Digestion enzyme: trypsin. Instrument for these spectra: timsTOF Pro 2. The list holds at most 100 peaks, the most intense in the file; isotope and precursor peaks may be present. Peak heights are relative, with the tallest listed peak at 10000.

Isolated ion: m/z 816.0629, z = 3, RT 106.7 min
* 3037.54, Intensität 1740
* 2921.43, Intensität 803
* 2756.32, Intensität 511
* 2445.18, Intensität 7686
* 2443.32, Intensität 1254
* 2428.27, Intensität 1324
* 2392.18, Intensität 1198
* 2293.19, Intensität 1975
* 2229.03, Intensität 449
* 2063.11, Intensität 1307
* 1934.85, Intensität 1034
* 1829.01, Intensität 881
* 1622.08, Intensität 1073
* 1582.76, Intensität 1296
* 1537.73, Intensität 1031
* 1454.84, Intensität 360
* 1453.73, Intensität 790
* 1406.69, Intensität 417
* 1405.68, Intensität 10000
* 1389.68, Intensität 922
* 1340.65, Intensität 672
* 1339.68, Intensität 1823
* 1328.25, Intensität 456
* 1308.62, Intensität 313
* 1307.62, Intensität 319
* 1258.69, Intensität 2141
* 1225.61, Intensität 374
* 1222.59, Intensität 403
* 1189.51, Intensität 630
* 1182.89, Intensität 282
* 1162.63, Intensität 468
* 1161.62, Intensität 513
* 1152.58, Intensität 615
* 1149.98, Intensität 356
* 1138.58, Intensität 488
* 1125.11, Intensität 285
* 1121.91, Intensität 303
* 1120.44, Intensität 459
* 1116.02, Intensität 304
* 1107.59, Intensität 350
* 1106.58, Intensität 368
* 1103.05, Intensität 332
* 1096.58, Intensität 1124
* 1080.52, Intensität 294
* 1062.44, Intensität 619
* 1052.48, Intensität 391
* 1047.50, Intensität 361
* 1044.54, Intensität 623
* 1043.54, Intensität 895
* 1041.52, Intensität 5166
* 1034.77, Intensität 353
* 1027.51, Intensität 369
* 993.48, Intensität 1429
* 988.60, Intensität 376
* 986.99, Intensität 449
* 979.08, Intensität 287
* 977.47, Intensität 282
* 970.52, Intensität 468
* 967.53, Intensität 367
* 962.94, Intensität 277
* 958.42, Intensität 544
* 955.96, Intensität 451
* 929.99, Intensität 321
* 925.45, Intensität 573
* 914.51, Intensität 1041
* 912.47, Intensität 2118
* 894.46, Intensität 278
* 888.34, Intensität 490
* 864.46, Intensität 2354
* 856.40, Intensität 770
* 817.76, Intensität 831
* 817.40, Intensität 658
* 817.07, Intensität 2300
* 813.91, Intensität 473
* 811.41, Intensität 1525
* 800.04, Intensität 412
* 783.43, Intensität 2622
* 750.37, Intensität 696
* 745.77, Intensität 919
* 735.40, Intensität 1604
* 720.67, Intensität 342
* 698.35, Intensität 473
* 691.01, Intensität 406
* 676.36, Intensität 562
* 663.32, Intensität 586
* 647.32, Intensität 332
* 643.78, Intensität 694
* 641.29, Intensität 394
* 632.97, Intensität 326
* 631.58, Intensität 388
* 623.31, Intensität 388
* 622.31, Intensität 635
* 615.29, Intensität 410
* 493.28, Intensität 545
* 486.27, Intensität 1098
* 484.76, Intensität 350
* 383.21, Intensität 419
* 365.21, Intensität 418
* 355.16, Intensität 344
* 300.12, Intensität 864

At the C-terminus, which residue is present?
Lysine [K].

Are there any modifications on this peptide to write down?
Negative.

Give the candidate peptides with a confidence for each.
RIDTPSLEEPSDLEELEQFAK
Reliability: almost certain, 99%
Other candidates: nothing close

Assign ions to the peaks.
mz,ion
493.28,y4+
622.31,y5+
735.40,y6+
864.46,y7+
993.48,y8+
1106.58,y9+
1405.68,y12+
486.27,b4+
783.43,b7+
912.47,b8+
1041.52,b9+
1138.58,b10+
1225.61,b11+
1340.65,b12+
1453.73,b13+
1582.76,b14+
856.40,b15++
977.47,b17++
2229.03,b19+
1080.52,y19-NH3++
383.21,b7-H2O++
894.46,b8-H2O+
300.12,internal PSD
623.31,y5+ isotope
1107.59,y9+ isotope
1406.69,y12+ isotope